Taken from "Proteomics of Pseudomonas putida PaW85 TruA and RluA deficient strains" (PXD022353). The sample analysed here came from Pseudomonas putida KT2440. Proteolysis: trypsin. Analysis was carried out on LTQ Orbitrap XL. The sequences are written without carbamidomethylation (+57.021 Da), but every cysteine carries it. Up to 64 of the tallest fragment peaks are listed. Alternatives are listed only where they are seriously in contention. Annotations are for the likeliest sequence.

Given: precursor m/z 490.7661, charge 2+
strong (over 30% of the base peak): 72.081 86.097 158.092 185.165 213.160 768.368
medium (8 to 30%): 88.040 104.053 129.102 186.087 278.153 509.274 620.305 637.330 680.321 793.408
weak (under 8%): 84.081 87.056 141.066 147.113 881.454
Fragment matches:
147.113,y1+ +K
509.274,y5+
637.330,y6+ +Q
768.368,y7+ +M
881.454,y8+ +L
213.160,b2+ +VL
129.102,y1-H2O+
620.305,y6-NH3+
185.165,a2+
158.092,internal QG-CO
186.087,internal QG
72.081,imm. V
84.081,imm. K-NH3
86.097,imm. L/I
104.053,imm. M
First choice: VLMQGAFSK - 99%
Molecular formula: C44H73N11O12S | Calculated mass: 979.5161 Da | Share of listed intensity explained: 88% | Bond coverage: 5 of 8 | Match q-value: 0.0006 | Neutral mass: 979.518 Da